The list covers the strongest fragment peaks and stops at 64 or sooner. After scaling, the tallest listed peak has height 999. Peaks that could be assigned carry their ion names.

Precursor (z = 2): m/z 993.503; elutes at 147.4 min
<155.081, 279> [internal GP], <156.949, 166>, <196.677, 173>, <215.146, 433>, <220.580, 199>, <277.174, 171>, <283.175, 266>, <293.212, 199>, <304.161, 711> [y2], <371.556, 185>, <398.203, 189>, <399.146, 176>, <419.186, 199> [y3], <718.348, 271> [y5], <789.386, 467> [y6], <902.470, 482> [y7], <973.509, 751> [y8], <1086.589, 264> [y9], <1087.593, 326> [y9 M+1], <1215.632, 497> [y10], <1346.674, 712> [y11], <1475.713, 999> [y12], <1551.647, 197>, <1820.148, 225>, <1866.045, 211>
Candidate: LSGPGVEMELALAWLDER
How sure: confident
Modified residues: none; Chemical formula: C88H140N22O28S

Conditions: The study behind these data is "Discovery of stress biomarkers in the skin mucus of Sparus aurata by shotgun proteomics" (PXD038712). This sample is of Sparus aurata origin. enzyme=trypsin. The mass spectrometer used for acquisition was Q Exactive.